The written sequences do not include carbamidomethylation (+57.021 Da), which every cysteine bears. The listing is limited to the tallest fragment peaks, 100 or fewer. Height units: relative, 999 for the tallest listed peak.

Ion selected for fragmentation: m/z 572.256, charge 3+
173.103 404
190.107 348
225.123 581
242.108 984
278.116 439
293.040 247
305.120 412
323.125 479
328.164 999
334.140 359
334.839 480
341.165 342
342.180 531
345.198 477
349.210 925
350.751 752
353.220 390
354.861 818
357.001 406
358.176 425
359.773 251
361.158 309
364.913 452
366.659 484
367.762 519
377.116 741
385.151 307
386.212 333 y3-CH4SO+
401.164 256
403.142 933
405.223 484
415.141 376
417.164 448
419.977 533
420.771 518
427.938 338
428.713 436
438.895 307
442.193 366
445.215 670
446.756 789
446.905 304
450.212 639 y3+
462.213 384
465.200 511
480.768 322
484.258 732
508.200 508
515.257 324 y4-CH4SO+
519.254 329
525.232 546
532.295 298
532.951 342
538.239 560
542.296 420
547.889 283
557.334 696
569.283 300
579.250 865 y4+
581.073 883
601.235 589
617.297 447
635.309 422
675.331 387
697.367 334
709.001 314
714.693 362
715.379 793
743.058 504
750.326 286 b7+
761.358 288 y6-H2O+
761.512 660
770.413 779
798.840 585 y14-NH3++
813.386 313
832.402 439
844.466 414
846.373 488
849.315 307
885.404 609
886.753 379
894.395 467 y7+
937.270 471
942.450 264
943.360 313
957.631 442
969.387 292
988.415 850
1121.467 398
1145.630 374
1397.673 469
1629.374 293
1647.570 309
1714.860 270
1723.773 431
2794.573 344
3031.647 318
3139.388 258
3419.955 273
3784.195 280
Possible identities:
- TDEFGSLADSIEQM[Oxidation]R (fairly high)
Monoisotopic mass: 1713.7516 Da | Intensity explained: 8% | Bond coverage: 4 of 14 | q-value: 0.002 | Source protein: Sensory rhodopsin I transducer (htr1, P0DMI3) | Residues: 85-99 | Protein's organism: Halobacterium salinarum | Observed mass: 1713.746 Da | Residues whose order the peaks leave open: T1-L7, D9-I11, Q13-R15

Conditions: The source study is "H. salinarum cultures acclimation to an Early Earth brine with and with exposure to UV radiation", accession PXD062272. Derived from Halobacterium salinarum NRC-1. The study tests whether acclimation of Halobacterium salinarum to Early Earth and Mars analogue brines changes cell envelope composition and affects how well envelope proteins survive UV irradiation in brine. Cell envelope extracts from control and brine-acclimated cultures were incubated in a chaotropic brine (E2), with or without UV exposure, and their proteins were profiled by LC-MS/MS. Cell envelopes isolated by ultracentrifugation and sucrose gradient; proteins isolated by methanol/chloroform/water extraction, then reduced, alkylated, trypsin-digested and C18-desalted; reversed-phase UHPLC on ESI-Q-TOF (maXis II), positive mode, data-dependent MS/MS. Sample conditions: strain: NRC-1; material: cell envelope extract; extract: cell envelope proteins, tryptic digest. Proteins were cut into peptides with trypsin. Instrument = maXis.